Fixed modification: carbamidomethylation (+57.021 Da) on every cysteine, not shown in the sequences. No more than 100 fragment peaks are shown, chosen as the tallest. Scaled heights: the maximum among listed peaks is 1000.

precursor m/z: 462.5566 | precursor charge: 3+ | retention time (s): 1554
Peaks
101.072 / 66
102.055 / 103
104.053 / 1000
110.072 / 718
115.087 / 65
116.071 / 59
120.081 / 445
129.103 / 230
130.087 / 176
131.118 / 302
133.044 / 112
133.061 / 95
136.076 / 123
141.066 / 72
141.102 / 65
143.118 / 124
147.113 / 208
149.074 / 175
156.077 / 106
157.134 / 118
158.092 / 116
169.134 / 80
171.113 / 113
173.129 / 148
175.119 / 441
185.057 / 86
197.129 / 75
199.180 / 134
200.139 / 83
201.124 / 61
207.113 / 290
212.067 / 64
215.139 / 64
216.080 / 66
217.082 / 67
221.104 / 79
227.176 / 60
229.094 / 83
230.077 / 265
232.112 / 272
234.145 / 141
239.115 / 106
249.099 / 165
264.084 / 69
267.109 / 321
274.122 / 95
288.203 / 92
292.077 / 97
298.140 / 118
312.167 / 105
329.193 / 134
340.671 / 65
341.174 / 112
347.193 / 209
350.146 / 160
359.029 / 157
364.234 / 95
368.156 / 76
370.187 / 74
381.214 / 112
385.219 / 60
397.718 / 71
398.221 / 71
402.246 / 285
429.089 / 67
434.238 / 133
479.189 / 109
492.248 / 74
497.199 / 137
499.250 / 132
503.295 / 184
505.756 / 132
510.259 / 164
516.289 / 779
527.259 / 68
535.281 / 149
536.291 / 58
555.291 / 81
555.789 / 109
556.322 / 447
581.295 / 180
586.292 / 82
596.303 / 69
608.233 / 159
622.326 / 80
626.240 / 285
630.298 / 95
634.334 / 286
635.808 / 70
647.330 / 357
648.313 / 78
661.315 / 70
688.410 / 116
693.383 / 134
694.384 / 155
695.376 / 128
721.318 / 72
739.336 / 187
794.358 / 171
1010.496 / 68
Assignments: 104.053 is imm. M | 516.289 is y4 | 110.072 is imm. H | 175.119 is y1 | 647.330 is y5 | 267.109 is b2 | 626.240 is b5 | 402.246 is y3 | 350.146 is b3-H2O | 608.233 is b5-H2O | 497.199 is b4 | 158.092 is y1-NH3 | 479.189 is b4-H2O | 239.115 is a2 | 102.055 is a1 | 630.298 is y5-NH3 | 288.203 is y2 | 368.156 is b3 | 721.318 is b6-H2O | 385.219 is y3-NH3
Best hit: EHTEELMNNIR - firm
Molecular formula: C56H92N18O21S
Bonds covered: 9 of 10
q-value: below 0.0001
Neutral mass: 1384.648 Da
Order not shown by the fragments: E1-H2

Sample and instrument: Proteolytic enzyme: trypsin. These are HCD spectra.